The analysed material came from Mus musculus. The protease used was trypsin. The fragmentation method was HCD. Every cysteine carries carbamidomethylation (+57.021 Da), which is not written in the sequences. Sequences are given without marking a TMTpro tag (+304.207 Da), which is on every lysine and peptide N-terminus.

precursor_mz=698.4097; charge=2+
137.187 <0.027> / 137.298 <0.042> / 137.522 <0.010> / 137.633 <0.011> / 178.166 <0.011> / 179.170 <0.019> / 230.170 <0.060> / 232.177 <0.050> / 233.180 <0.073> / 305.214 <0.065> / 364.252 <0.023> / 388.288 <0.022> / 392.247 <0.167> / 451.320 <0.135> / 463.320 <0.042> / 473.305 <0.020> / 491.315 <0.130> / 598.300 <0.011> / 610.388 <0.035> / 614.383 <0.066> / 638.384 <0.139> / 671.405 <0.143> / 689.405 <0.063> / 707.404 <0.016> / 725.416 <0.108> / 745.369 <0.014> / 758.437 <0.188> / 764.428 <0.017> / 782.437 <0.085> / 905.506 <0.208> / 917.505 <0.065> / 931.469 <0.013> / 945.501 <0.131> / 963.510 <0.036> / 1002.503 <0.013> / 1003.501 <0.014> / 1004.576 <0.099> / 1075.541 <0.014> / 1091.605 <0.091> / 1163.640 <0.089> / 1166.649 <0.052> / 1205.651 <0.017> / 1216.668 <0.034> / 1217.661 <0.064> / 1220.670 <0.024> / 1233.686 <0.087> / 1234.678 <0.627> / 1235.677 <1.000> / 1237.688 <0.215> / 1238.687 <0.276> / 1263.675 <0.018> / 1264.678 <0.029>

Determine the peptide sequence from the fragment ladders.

With a charge of 2+, the precursor at m/z 698.4097 amounts to 1394.805 Da as a neutral molecule.

y ladder, starting at 19.018 for water plus a proton, read from the C-terminus:
y1 451.320: +432.302 = K(+304.21)
y2 614.383: +163.063 = Y
y3 671.405: +57.022 = G
y4 758.437: +87.032 = S
y5 905.506: +147.069 = F
y6 1004.576: +99.070 = V
From the end of the y ladder to the whole peptide (MH+): 391.24 = S with the terminal +304.21

The b ions, taken from the N-terminus, build up from a proton (1.007):
b1 392.247: +391.240 = S with the terminal +304.21
b2 491.315: +99.068 = V
b3 638.384: +147.069 = F
b4 725.416: +87.032 = S
b5 782.437: +57.021 = G
b6 945.501: +163.064 = Y
Gap from the last b ion to MH+ - H2O: 432.30 = K(+304.21)

The peptide in the match is SVFSGYK, at 1394.805 Da by calculation.

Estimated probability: 99%
Interpreted peaks:
- 305.214: intact tag
- 364.252: a1
- 392.247: b1
- 451.320: y1
- 463.320: a2
- 473.305: b2-H2O
- 491.315: b2
- 610.388: a3
- 614.383: y2
- 638.384: b3
- 671.405: y3
- 689.405: prec-H2O^2+
- 707.404: b4-H2O
- 725.416: b4
- 758.437: y4
- 764.428: b5-H2O
- 782.437: b5
- 905.506: y5
- 917.505: a6
- 945.501: b6
- 1004.576: y6